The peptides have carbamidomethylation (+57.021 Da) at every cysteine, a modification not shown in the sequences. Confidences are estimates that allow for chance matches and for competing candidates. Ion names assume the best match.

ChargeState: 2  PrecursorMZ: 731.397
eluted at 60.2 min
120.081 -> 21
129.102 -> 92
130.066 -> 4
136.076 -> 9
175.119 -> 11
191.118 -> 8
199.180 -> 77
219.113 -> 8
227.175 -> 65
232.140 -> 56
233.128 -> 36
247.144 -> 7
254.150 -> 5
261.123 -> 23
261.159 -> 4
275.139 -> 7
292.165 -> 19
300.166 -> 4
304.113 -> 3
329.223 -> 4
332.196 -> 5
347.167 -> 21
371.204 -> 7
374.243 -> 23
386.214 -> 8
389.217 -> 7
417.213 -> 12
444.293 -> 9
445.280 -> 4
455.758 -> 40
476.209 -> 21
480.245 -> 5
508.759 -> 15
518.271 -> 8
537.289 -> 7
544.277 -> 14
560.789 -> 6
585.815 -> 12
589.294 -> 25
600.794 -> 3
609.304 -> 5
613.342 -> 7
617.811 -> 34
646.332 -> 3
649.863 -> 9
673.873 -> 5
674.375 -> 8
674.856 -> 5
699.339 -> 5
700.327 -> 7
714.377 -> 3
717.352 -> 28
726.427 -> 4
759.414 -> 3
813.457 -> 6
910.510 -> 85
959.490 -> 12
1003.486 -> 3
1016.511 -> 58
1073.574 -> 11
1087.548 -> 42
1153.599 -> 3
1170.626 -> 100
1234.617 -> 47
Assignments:
- y10, 1170.626
- y8, 910.510
- y8++, 455.758
- b2, 292.165
- y10++, 585.815
- y1, 175.119
- y9, 1073.574
- y11++, 649.863
- immonium Y, 136.076
- y3, 386.214
- b3, 389.217
- y9++, 537.289
- b2-NH3, 275.139
- b3-H2O, 371.204
- y5, 613.342
- y7, 813.457
- y6, 726.427
- y10-NH3, 1153.599
Likeliest peptide: YKPYPSINLPNR (99%)
Chemical formula: C68H104N18O18
Calculated monoisotopic mass: 1460.7776 Da
Cleavages seen: 9 of 11
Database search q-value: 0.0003
From protein: 2-isopropylmalate synthase (A0A0F7SIS5)
Measured neutral mass: 1460.779 Da
Order not fixed by the main ion series: N8-L9, P10-N11

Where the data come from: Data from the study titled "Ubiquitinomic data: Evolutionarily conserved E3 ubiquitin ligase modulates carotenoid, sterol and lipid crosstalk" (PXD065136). Species sampled: Phaffia rhodozyma. Sample conditions: strain: CBS 6938; material: cells; time: 12 h culture; extract: K-ε-GG ubiquitin remnant peptide enrichment. Proteolytic enzyme: trypsin. Recorded with HCD fragmentation (instrument: Q Exactive HF-X).